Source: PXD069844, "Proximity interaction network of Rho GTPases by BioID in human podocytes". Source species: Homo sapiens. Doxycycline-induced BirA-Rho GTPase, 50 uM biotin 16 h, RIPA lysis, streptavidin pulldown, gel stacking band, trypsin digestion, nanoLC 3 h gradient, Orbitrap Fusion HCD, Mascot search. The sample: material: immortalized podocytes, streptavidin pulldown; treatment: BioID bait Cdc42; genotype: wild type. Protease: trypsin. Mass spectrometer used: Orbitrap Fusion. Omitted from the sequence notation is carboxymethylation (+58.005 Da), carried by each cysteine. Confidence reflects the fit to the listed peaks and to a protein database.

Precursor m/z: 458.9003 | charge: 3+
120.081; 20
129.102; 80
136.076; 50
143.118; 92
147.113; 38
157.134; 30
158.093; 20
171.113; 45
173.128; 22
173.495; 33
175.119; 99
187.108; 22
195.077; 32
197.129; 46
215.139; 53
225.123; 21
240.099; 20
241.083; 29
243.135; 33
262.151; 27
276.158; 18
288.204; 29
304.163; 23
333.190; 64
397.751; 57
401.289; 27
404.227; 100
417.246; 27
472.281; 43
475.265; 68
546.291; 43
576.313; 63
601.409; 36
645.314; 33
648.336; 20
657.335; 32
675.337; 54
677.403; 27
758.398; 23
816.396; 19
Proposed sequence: AVLEQEETAAASR - almost certain
Modified residues: none
Chemical formula: C56H95N17O23
Monoisotopic mass: 1373.6787 Da
Precursor error: +0.3 ppm
Backbone bonds with an ion: 7 of 12
Observed mass: 1373.679 Da
Labelled peaks:
- y(1), 175.12
- y(2), 262.15
- y(3), 333.19
- y(4), 404.23
- y(5), 475.27
- y(6), 576.31
- b(2), 171.11
- y(1)-NH3, 158.09
- y(8)-H2O, 816.40
- a(2), 143.12